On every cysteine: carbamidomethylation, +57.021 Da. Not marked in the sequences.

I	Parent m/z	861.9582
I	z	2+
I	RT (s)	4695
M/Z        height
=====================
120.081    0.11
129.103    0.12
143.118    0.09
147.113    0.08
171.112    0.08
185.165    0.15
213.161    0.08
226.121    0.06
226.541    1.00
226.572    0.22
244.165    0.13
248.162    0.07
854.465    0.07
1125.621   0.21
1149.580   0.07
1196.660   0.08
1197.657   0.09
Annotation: [(120.081, "Imm-F"), (129.103, "y1-H2O+"), (143.118, "a2+"), (147.113, "y1+"), (171.112, "b2+"), (226.121, "internal AGP"), (248.162, "y2+"), (854.465, "y8+"), (1125.621, "y11+"), (1196.660, "y12+"), (1197.657, "y12+ isotope")]
Match: VAAGPMAGTLSGLTTFTK
Confidence: 0.90
PTMs: none
Chemical formula: C76H127N19O24S
Calculated mass: 1721.9022 Da
Share of listed intensity explained: 39%
Bond coverage: 6 of 17
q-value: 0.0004
From protein: amidase (FOMPIDRAFT_1113035, S8EMD2)
Precursor neutral mass: 1721.902 Da
Residues the ladder does not order: V1-A2, A3-M6, G8-L10, S11-F16

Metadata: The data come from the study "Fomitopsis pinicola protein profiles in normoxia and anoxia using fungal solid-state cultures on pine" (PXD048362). Organism of origin: Fomitopsis pinicola. Digest: trypsin. Which instrument? Orbitrap Exploris 480.